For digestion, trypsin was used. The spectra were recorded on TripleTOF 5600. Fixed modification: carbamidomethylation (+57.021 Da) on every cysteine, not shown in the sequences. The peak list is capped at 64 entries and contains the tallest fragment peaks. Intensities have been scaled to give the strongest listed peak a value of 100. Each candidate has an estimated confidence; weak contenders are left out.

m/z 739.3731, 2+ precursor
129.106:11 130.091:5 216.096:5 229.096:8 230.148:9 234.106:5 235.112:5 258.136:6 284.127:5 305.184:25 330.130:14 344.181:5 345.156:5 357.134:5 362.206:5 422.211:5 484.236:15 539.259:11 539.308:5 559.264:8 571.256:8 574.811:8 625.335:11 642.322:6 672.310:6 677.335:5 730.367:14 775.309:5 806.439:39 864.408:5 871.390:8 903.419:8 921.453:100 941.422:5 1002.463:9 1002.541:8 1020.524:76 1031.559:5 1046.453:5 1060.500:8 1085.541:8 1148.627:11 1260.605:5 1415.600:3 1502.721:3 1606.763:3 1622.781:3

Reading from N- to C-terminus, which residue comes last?
It is lysine (K).

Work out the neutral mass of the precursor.
1476.732 Da, which is the difference m/z − 1.00728 multiplied by 2.

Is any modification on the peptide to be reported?
Yes. Modification(s): acetylation on the N-terminus.

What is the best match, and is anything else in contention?
[+42.0106]-ADTKVDSATEISAK
Match probability: 99%
Runners-up: none

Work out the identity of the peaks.
305.18 (y3 +SAK), 806.44 (y8), 921.45 (y9 +D), 1020.52 (y10 +V), 1148.63 (y11 +K), 574.81 (y11(2+)), 625.34 (y12(2+) +T), 330.13 (b3 +[+42.0106]-ADT), 672.31 (b6 +KVD), 1060.50 (b10), 1260.61 (b12 +IS), 730.37 (prec-H2O(2+)), 230.15 (int TK), 344.18 (int TEI)

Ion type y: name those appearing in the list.
y3, y8, y9, y10, y11 and y12.

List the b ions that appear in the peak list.
b3, b6, b10 and b12.

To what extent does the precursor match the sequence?
Calculated m/z 739.3727 implies an error of +0.6 ppm.